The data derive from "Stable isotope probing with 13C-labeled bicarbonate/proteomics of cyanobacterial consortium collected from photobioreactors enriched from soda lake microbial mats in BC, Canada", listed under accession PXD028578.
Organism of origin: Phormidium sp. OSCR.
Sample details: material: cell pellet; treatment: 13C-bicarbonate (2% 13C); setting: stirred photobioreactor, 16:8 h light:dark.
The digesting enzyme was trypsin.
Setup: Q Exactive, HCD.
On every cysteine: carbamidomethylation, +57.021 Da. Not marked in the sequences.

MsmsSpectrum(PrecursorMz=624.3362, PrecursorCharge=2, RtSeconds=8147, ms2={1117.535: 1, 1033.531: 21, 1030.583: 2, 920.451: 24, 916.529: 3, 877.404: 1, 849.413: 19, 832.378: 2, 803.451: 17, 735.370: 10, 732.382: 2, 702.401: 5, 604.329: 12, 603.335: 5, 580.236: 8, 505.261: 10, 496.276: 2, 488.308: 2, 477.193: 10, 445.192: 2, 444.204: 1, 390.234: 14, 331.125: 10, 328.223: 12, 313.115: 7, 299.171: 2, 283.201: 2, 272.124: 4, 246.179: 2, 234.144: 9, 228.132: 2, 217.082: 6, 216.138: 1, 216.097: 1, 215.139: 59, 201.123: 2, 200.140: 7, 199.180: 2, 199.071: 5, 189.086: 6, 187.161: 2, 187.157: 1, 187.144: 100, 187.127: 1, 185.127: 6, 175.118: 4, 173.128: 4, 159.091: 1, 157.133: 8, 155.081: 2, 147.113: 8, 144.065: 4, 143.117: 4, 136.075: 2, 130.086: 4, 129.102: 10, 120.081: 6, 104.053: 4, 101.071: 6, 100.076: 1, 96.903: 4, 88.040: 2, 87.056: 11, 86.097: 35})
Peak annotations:
187.144 a2
215.139 b2
86.097 L/I immonium
920.451 y9
1033.531 y10
849.413 y8
390.234 y4
604.329 y6
328.223 b3
87.056 N immonium
735.370 y7
129.102 y1-H2O
505.261 y5
234.144 y2
157.133 LA-CO internal
147.113 y1
185.127 LA internal
104.053 M immonium
130.086 y1-NH3
272.124 VDG internal
299.171 LAN internal
88.040 D immonium
496.276 b5-NH3
Candidates:
#1 TLLANMVDGVSK (confident)
Modifications: none; Chemical formula: C53H94N14O18S; Precursor mass error: -1.0 ppm; Share of listed intensity explained: 71%; Bond coverage: 9 of 11; Neutral mass: 1246.658 Da; Residues whose order the peaks leave open: T1-L2, G9-V10
Another precursor seems to contribute: DTNITVDELVK/2 at m/z 623.83, with b2 217.082, y2 246.179, b3 331.125, y4 488.308, y5 603.335, y6 702.401, y7 803.451, y8 916.529, y9 1030.583